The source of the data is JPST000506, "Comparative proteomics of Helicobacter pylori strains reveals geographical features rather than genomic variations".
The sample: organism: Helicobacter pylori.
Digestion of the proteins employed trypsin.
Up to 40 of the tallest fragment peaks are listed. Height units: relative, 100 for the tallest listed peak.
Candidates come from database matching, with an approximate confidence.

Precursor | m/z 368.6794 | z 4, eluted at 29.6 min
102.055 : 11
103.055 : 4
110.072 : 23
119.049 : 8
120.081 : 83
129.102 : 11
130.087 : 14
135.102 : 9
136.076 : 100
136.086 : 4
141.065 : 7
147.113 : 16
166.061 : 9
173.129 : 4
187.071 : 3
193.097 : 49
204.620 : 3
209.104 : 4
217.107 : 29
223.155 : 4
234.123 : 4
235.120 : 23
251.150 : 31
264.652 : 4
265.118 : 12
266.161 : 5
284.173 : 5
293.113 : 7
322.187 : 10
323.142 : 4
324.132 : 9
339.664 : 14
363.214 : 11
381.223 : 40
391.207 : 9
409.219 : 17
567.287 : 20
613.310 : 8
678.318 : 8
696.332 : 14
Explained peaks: imm Y 136.076, imm F 120.081, y3 381.223, b2 251.150, imm H 110.072, int(PH) 235.120, y5 567.287, b4 409.219, y1 147.113, y1-17 130.087, y6-18^2 339.664, y6 696.332, int(YE-28) 265.118, y3-18 363.214, y1-18 129.102, imm E 102.055, b3 322.187, b4-18 391.207, y6-18 678.318, b6 613.310, int(YE) 293.113, y2-18 266.161, y2 284.173, int(HA) 209.104, a2 223.155, int(EG) 187.071
What it could be:
1. LHASFGYEGEPHK | 0.99
Bond coverage: 9 of 12 | Protein match: Chaperone protein DnaJ (dnaJ, O25890) | Location: 342-354 | Order not shown by the fragments: L1-H2, F5-G6, G9-E10